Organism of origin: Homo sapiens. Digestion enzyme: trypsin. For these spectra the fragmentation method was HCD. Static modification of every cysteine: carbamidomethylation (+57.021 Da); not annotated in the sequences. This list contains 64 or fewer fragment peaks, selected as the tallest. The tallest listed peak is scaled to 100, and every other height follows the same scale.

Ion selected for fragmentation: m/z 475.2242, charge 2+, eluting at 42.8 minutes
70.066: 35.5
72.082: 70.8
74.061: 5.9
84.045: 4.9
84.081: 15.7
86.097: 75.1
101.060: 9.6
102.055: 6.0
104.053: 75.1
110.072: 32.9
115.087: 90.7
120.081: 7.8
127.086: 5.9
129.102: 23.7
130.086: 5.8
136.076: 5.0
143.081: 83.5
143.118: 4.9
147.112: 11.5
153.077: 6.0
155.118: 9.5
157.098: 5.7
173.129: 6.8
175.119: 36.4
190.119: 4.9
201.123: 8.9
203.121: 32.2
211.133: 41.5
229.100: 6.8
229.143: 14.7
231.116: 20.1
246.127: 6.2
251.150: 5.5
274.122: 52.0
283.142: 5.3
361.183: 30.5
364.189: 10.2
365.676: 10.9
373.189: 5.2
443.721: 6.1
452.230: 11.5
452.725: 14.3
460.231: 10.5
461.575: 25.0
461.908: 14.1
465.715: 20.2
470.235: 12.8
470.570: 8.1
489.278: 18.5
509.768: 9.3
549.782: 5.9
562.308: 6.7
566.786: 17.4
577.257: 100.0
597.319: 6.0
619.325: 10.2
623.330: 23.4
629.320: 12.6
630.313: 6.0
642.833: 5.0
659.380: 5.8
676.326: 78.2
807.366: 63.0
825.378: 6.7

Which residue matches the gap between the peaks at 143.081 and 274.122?
The spacing of 131.041 matches methionine (M), whose residue mass is 131.040.

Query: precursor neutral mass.
Using (m/z − 1.00728) × 2, the mass is 948.434 Da.

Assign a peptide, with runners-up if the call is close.
(carb)-VMVTDADR [fairly high, 95%]

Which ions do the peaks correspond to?
72.082 imm(V), 74.061 imm(T), 104.053 imm(M), 115.087 a1, 143.081 b1, 173.129 int. VT-CO, 175.119 y1, 201.123 int. VT, 203.121 int. MV-CO, 231.116 int. MV, 246.127 a2, 274.122 b2, 361.183 y3, 373.189 b3, 577.257 y5, 676.326 y6, 807.366 y7

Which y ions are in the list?
y1, y3, y5, y6 and y7.

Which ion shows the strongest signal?
Identity of m/z 577.257: y5 - the last 5 residues (TDADR), charge 1+.